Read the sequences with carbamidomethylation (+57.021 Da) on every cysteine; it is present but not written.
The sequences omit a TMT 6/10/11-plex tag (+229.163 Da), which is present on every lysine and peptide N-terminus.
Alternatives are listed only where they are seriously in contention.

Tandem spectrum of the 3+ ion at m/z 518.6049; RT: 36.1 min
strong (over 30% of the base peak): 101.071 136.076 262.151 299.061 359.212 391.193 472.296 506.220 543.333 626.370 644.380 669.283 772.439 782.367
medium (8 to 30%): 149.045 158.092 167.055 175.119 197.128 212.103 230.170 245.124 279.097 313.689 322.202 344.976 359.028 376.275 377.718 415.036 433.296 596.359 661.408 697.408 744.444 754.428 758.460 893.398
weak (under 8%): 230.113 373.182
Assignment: ELATQIYDESR
Match confidence: 99%
Chemical formula: C64[13C]4H109N16[15N]O24
Calculated mass: 1552.7936 Da
Bond coverage: 10 of 10
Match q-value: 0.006
Neutral mass: 1552.793 Da
Labelled peaks:
669.283 y5
543.333 b3
472.296 b2
136.076 imm(Y)
391.193 y3
506.220 y4
772.439 b5
262.151 y2
782.367 y6
626.370 b4-18
359.212 b1
101.071 imm(Q)
644.380 b4
230.170 cleaved tag
175.119 y1
754.428 b5-18
158.092 y1-17
893.398 y7-17
744.444 a5
279.097 int(YD)
212.103 int(TQ-18)
245.124 y2-17
373.182 y3-18
230.113 int(TQ)

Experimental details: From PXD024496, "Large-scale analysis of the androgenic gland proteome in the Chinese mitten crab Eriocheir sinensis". The analysed material came from Eriocheir sinensis. Experimental condition: material: androgenic gland. Peptides were produced with trypsin as the protease. How were the spectra acquired? On Q Exactive HF, using HCD.